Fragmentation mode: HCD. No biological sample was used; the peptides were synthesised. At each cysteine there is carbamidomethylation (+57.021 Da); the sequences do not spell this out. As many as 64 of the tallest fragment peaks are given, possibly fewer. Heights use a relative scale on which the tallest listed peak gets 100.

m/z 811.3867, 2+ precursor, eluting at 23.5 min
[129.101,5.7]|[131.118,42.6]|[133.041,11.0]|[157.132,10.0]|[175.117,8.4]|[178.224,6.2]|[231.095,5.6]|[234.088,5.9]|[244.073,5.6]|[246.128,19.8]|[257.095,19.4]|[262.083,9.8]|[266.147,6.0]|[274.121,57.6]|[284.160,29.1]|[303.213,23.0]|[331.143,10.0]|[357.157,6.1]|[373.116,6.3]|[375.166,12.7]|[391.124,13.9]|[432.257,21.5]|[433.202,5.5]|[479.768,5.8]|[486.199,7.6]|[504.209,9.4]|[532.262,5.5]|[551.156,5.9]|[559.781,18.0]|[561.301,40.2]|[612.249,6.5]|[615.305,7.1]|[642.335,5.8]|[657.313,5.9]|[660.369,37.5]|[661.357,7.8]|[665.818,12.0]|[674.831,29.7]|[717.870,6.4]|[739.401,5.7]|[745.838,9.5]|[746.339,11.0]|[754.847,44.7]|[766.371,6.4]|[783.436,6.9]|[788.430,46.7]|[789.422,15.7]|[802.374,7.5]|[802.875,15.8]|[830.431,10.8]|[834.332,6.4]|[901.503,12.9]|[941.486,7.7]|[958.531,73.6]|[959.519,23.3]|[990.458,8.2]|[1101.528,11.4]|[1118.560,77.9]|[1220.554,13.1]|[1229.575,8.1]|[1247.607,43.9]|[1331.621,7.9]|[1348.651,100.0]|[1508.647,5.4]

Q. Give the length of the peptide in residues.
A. 13 residues.

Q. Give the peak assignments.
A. 129.101 (y1-H2O) | 133.041 (immonium C(cam)) | 246.128 (a2) | 274.121 (b2) | 303.213 (y2) | 331.143 (internal CGL) | 357.157 (b3-H2O) | 375.166 (b3) | 432.257 (y3) | 479.768 (y8^2) | 486.199 (b4-H2O) | 504.209 (b4) | 551.156 (internal CTEC) | 559.781 (y9^2) | 561.301 (y4) | 615.305 (y10-H2O^2) | 660.369 (y5) | 665.818 (y11-H2O^2) | 674.831 (y11^2) | 745.838 (y12-H2O^2) | 746.339 (y12-NH3^2) | 754.847 (y12^2) | 788.430 (y6) | 802.374 (prec-H2O^2) | 802.875 (prec-NH3^2) | 901.503 (y7) | 958.531 (y8) | 1101.528 (y9-NH3) | 1118.560 (y9) | 1229.575 (y10-H2O) | 1247.607 (y10) | 1331.621 (y11-NH3) | 1348.651 (y11)

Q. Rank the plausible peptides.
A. LCTECGLQVEERK 0.99

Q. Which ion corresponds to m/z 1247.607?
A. Peak at m/z 1247.607, assigned y10: the last 10 residues (ECGLQVEERK), charge 1+.

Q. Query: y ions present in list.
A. y2, y3, y4, y5, y6, y7, y8, y9, y10, y11 and y12.

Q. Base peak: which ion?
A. m/z 1348.651 is identified as y11, representing the last 11 residues (TECGLQVEERK), charge 1+.

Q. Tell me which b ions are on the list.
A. b2, b3 and b4.